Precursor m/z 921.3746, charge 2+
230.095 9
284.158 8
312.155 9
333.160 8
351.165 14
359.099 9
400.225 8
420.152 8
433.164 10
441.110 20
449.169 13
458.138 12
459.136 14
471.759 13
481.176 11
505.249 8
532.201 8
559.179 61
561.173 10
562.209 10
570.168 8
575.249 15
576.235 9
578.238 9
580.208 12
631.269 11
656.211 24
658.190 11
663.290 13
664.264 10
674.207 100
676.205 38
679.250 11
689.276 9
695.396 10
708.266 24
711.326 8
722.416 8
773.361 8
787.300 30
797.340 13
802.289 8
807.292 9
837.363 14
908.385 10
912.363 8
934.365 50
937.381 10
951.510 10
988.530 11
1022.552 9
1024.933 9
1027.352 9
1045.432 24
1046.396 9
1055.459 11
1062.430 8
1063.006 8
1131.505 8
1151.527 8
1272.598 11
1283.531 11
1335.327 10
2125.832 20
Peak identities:
y3: 458.138
y4: 559.179
y5: 674.207
y6: 787.300
y7: 934.365
y8: 1062.430
b5: 562.209
b8: 908.385
b9: 1055.459
y3-NH3: 441.110
y5-H2O: 656.211
y11-H2O 2+: 689.276
b10-NH3: 1151.527
parent-H2O 2+: 912.363
internal DDFA: 449.169
Matches:
  TVMDDFAQFLDTC[+47.9847]C[+57.0215]K (70%)
Observed mass: 1840.735 Da

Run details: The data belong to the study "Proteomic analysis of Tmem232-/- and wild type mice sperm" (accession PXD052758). The sample was prepared from Mus musculus. Sample details: material: sperm from caudal epididymis; time: 8 weeks old; multiplexed genotypes: Tmem232 knockout and wild type. Peptides were produced with trypsin as the protease. The mass spectrometer used for acquisition was timsTOF Pro. Fragment m/z values are singly charged equivalents where a charge could be assigned, and as recorded otherwise.